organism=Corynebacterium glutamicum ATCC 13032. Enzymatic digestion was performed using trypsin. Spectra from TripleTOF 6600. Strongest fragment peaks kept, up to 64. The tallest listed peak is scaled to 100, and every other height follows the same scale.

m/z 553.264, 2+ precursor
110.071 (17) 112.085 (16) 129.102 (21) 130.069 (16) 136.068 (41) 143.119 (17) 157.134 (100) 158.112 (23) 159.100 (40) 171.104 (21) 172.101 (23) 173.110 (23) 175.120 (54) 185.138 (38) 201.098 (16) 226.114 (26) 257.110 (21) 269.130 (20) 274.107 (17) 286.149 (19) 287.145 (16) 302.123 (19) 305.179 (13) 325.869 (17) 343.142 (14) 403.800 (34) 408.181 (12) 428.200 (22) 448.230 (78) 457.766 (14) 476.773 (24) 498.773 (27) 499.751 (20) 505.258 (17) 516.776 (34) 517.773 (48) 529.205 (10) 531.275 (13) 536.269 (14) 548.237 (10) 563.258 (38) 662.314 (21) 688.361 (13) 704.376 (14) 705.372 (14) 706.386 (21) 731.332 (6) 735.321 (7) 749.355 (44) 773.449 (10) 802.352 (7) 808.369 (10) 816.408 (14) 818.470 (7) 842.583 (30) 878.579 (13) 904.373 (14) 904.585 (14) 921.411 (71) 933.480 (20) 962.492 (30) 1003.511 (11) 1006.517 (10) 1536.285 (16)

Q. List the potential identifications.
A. AIGDSVDWSR (0.99)

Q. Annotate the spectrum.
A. 175.120 is y1 | 448.230 is y3 | 563.258 is y4 | 662.314 is y5 | 749.355 is y6 | 921.411 is y8 | 904.373 is y8-NH3 | 157.134 is a2

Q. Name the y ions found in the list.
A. y1, y3, y4, y5, y6 and y8.

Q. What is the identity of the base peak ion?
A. You are looking at a2 at m/z 157.134, which corresponds to the first 2 residues (AI), charge 1+, minus CO.

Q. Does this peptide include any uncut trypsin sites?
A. None present.

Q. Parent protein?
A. Valine--tRNA ligase (valS, Q8NN37), residues 150 to 159.